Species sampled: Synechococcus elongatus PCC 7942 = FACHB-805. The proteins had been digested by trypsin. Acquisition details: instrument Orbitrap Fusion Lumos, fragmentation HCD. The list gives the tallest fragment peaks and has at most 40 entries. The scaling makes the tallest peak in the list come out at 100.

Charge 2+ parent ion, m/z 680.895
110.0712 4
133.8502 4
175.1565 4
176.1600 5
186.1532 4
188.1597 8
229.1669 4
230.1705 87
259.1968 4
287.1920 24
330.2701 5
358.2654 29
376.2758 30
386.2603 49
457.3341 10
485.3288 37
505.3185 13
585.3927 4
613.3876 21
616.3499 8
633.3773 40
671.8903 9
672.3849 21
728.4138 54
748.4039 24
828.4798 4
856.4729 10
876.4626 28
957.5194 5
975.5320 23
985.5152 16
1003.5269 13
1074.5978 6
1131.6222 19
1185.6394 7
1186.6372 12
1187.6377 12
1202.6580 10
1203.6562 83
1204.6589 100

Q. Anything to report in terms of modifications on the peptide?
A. Yes (a TMT 6/10/11-plex tag on the N-terminus and a TMT 6/10/11-plex tag on K8).

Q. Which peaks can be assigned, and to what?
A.
cleaved tag	230.1705
a1	259.1968
b1	287.1920
a2	358.2654
y1	376.2758
b2	386.2603
a3	457.3341
b3	485.3288
y2	505.3185
a4	585.3927
b4	613.3876
y3-NH3	616.3499
y3	633.3773
precursor-H2O 2+	671.8903
precursor-NH3 2+	672.3849
b5	728.4138
y4	748.4039
a6	828.4798
b6	856.4729
y5	876.4626
y6-H2O	957.5194
y6	975.5320
b7	985.5152
y7	1074.5978

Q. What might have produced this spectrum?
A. [TMT6plex]-GVVQDQEK[TMT6plex] (prob. 99%)

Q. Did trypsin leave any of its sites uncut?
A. No site was missed.

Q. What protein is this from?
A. DEAD/DEAH box helicase-like (Synpcc7942_1065, Q31PC4), residues 922 to 929.